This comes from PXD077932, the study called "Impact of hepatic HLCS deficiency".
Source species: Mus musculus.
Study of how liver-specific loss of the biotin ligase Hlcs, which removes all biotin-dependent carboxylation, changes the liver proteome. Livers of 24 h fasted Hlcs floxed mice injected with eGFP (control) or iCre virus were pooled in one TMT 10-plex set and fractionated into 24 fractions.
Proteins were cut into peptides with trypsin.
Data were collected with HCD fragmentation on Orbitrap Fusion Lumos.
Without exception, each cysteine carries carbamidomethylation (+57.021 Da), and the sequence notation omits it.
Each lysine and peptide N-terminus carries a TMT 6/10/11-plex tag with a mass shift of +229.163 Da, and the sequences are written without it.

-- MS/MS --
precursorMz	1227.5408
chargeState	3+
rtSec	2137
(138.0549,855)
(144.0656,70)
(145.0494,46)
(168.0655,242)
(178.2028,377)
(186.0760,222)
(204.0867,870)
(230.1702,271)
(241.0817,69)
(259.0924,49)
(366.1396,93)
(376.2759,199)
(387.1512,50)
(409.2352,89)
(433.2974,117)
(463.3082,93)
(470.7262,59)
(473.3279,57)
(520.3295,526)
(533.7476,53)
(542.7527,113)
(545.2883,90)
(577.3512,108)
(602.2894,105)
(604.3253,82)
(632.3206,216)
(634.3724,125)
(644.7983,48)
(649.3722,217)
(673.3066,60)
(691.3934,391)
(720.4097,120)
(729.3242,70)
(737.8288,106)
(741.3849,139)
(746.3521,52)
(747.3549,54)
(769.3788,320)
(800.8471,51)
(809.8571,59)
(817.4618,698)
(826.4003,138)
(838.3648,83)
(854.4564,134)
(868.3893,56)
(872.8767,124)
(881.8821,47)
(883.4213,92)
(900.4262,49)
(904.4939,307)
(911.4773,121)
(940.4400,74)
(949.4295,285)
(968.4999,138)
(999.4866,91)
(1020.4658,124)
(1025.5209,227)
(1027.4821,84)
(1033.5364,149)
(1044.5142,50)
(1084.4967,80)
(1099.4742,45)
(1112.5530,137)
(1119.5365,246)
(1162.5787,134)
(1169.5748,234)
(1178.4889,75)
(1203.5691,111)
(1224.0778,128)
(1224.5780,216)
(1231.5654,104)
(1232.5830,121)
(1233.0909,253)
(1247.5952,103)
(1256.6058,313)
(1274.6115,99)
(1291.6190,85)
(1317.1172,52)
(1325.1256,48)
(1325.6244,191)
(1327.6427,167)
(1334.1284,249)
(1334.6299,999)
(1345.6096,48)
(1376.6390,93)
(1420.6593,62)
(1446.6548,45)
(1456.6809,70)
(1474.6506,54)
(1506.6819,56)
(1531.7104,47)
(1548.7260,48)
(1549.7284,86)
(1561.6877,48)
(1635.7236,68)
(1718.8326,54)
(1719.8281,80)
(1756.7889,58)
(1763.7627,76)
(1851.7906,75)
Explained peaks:
376.28,y1 +K
463.31,y2 +S
520.33,y3 +G
649.37,y4 +E
720.41,y5 +A
817.46,y6 +P
409.24,y6^2
904.49,y7 +S
1033.54,y8 +E
1162.58,y9 +E
1291.62,y10 +E
1420.66,y11 +E
1548.73,y12 +Q
1718.83,y14 +AV
746.35,b5
1044.51,b8 +AVQ
1531.71,y12-17
729.32,b5-17
1027.48,b8-17
138.05,HexNAc fragment oxonium
144.07,HexNAc fragment oxonium
168.07,HexNAc-2H2O oxonium
186.08,HexNAc-H2O oxonium
204.09,HexNAc oxonium
366.14,HexHexNAc oxonium
1232.58,Y0^2
1334.13,Y1^2
387.15,QEE internal
230.17,intact tag
1233.09,Y0^2+i
1549.73,y12+i
1719.83,y14+i
Matches:
1. EN[Glycan:HexNAc2Hex5]GTDAVQEEEESPAEGSK (90%)
Modifications: an N-glycan of composition HexNAc2Hex5 on N2
Mass error: +3.3 ppm
Intensity explained: 43%
Cleavages seen: 13 of 18
Organism: Mus musculus